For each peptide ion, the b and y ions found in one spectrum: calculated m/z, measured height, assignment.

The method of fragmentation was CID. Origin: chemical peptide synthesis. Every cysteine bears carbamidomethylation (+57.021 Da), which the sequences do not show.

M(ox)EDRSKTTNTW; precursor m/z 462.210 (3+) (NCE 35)
590.77|100% = b10 2+
205.10|36% = y1
540.24|23% = b9 2+
420.19|12% = y3
306.14|10% = y2
554.77|7% = y9 2+
382.17|5% = b6 2+
619.29|5% = y10 2+
483.22|4% = b8 2+
548.21|2% = b4
277.09|2% = b2
432.70|2% = b7 2+
392.11|2% = b3
635.25|1% = b5
622.28|1% = y5
419.21|1% = y7 2+
497.26|1% = y8 2+
274.61|1% = b4 2+
521.24|1% = y4
763.34|1% = b6
318.13|1% = b5 2+
837.41|1% = y7
864.39|1% = b7
750.38|1% = y6
965.44|1% = b8

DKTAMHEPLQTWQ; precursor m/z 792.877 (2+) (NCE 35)
719.84|100% = b12 2+
813.36|44% = b7
772.40|44% = y6
1151.55|35% = b10
1252.60|20% = b11
684.31|18% = b6
1023.49|17% = b9
735.36|14% = y12 2+
1038.50|12% = y8
626.80|12% = b11 2+
333.16|11% = y2
901.44|9% = y7
1438.68|8% = b12
434.20|6% = y3
562.26|6% = y4
576.28|5% = b10 2+
547.25|5% = b5
1169.54|5% = y9
1341.63|5% = y11
675.35|3% = y5
1240.58|3% = y10
416.21|3% = b4
910.41|2% = b8
671.32|2% = y11 2+
512.25|2% = b9 2+
244.13|1% = b2
345.18|1% = b3
585.27|1% = y9 2+
455.71|1% = b8 2+
342.66|1% = b6 2+
407.18|1% = b7 2+
1469.72|1% = y12

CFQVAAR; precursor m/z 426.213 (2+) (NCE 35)
544.32|100% = y5
416.26|70% = y4
317.19|45% = y3
308.11|37% = b2
436.16|22% = b3
246.16|16% = y2
535.23|13% = b4
175.12|7% = y1
606.27|7% = b5
691.39|5% = y6
677.31|4% = b6
272.66|3% = y5 2+
346.20|2% = y6 2+

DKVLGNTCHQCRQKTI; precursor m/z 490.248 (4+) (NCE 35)
751.85|100% = y12 2+
615.80|69% = y9 2+
572.29|64% = y14 3+
535.78|23% = y8 2+
343.20|19% = b3
244.13|16% = b2
666.32|15% = y10 2+
444.55|15% = y10 3+
444.72|15% = b8 2+
808.39|14% = y13 2+
723.34|9% = y11 2+
456.28|9% = b4
467.25|8% = y7 2+
438.53|6% = b11 3+
577.27|6% = b10 2+
627.35|6% = b6
233.15|5% = y2
513.25|5% = b9 2+
513.30|5% = b5
364.70|5% = b7 2+
735.34|4% = b12 2+
799.37|4% = b13 2+
657.29|4% = b11 2+
245.16|2% = y4 2+
357.52|2% = y8 3+
728.39|2% = b7
403.22|2% = y6 2+
482.56|2% = y11 3+
805.43|1% = y6
645.40|1% = y5
257.16|1% = b5 2+
172.10|1% = b3 2+
614.99|1% = y15 3+
361.24|1% = y3
314.18|1% = b6 2+
933.49|1% = y7
181.13|1% = y3 2+
385.19|1% = b10 3+
323.21|1% = y5 2+
888.42|1% = b8
863.42|1% = b14 2+
490.56|1% = b12 3+
857.93|1% = y14 2+
1070.55|1% = y8
1025.48|1% = b9
1230.58|1% = y9

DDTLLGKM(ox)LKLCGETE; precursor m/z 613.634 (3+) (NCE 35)
846.42|100% = b15 2+
795.90|77% = b14 2+
702.86|20% = b12 2+
595.20|12% = y5
558.28|12% = b5
249.11|10% = y2
731.38|9% = b13 2+
697.85|7% = y12 2+
641.31|5% = y11 2+
566.31|5% = b10 2+
548.75|4% = y9 2+
1003.51|4% = b9
445.19|3% = b4
332.11|3% = b3
708.29|3% = y6
231.06|3% = b2
435.17|3% = y4
622.85|3% = b11 2+
804.92|2% = y14 2+
836.38|2% = y7
754.40|2% = y13 2+
475.24|2% = y8 2+
743.39|2% = b7
862.43|1% = y15 2+
502.26|1% = b9 2+
949.47|1% = y8
890.43|1% = b8
372.20|1% = b7 2+
378.15|1% = y3
1096.50|1% = y9
615.30|1% = b6
1131.61|1% = b10
1224.60|1% = y10
1244.69|1% = b11

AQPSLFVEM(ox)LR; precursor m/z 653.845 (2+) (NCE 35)
554.30|100% = y9 2+
1107.59|39% = y9
810.42|8% = y6
644.34|5% = b6
564.28|4% = y4
200.10|4% = b2
663.35|3% = y5
497.27|3% = b5
743.41|3% = b7
923.50|1% = y7
435.24|1% = y3
1132.57|1% = b10
872.45|1% = b8
1010.53|1% = y8
1019.49|1% = b9
288.20|1% = y2
462.25|1% = y7 2+
384.19|1% = b4
618.33|1% = y10 2+
297.16|1% = b3

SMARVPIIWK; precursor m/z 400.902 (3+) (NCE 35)
491.81|100% = y8 2+
328.71|7% = y5 2+
219.08|6% = b2
446.22|6% = b4
446.28|6% = y3
545.29|6% = b5
557.33|5% = y9 2+
321.67|4% = b6 2+
378.22|3% = b7 2+
378.24|3% = y6 2+
656.41|3% = y5
273.15|3% = b5 2+
559.36|2% = y4
456.29|2% = y7 2+
223.61|1% = b4 2+
223.64|1% = y3 2+
333.19|1% = y2
434.76|1% = b8 2+
290.12|1% = b3
755.42|1% = b7
755.48|1% = y6
527.80|1% = b9 2+
147.11|1% = y1
868.51|1% = b8
280.18|1% = y4 2+
642.34|1% = b6
167.10|1% = y2 2+

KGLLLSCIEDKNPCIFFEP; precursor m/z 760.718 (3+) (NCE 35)
1083.04|100% = b18 2+
871.45|40% = b15 2+
1018.52|35% = b17 2+
944.99|27% = b16 2+
686.37|8% = b12 2+
629.35|6% = b11 2+
539.25|5% = y4
734.90|4% = b13 2+
814.91|3% = b14 2+
909.42|3% = y7
698.32|3% = y11 2+
1023.46|2% = y8
885.52|2% = b8
934.93|2% = y15 2+
1076.53|1% = y18 2+
633.79|1% = y10 2+
652.33|1% = y5
878.39|1% = y14 2+
991.47|1% = y16 2+
612.41|1% = b6
392.18|1% = y3
1014.57|1% = b9
525.38|1% = b5
1129.59|1% = b10
245.11|1% = y2
576.28|1% = y9 2+
772.44|1% = b7
565.30|1% = b10 2+
1151.56|1% = y9
412.29|1% = b4
812.36|1% = y6
443.26|1% = b8 2+
1266.58|1% = y10
386.72|1% = b7 2+
263.19|1% = b5 2+
299.21|1% = b3
1257.69|1% = b11
1371.73|1% = b12
754.86|1% = y12 2+

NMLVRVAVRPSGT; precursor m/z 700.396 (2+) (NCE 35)
520.31|100% = b9 2+
786.45|85% = y8
883.52|63% = b8
359.17|56% = b3
521.31|50% = y10 2+
640.87|47% = b12 2+
614.34|37% = b5
687.38|35% = y7
361.17|33% = y4
517.27|30% = y5
784.45|28% = b7
616.34|27% = y6
246.09|24% = b2
612.36|20% = b11 2+
577.85|13% = y11 2+
1039.62|12% = b9
643.37|10% = y12 2+
713.41|9% = b6
458.24|9% = b4
471.78|6% = y9 2+
568.84|5% = b10 2+
942.55|3% = y9
1041.62|3% = y10
442.26|2% = b8 2+
344.19|2% = y7 2+
392.73|1% = b7 2+
264.12|1% = y3
1280.73|1% = b12
1154.70|1% = y11
357.21|1% = b6 2+
1136.67|1% = b10
1223.70|1% = b11
1285.74|1% = y12

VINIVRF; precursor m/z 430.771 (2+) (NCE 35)
648.38|100% = y5
421.26|35% = y3
213.16|29% = b2
695.46|18% = b6
348.23|16% = b6 2+
327.20|14% = b3
534.34|11% = y4
440.29|9% = b4
166.09|8% = y1
322.19|6% = y2
539.36|3% = b5
381.24|2% = y6 2+
761.47|2% = y6
324.70|2% = y5 2+

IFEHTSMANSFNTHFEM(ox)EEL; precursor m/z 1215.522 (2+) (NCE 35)
1020.92|100% = y17 2+
1020.93|100% = b17 2+
1118.49|87% = b10
1165.48|65% = y9
1584.66|50% = y13
1617.71|49% = b14
1513.63|46% = y12
1399.58|41% = y11
1031.46|40% = b9
917.42|39% = b8
1802.74|39% = y15
950.39|37% = y7
947.41|35% = b16 2+
1764.78|35% = b15
882.89|33% = b15 2+
1379.60|31% = b12
1051.44|28% = y8
1903.78|27% = y16
1480.65|26% = b13
846.38|26% = b7
1265.56|24% = b11
1893.82|23% = b16
1312.55|23% = y10
628.31|22% = b5
1715.70|21% = y14
527.26|14% = b4
715.34|13% = b6
813.33|10% = y6
809.36|8% = b14 2+
537.22|6% = y4
666.27|5% = y5
690.31|3% = b12 2+
700.30|3% = y11 2+
952.40|3% = y16 2+
757.32|2% = y12 2+
656.78|1% = y10 2+
901.87|1% = y15 2+
740.83|1% = b13 2+
390.19|1% = y3
390.20|1% = b3
633.28|1% = b11 2+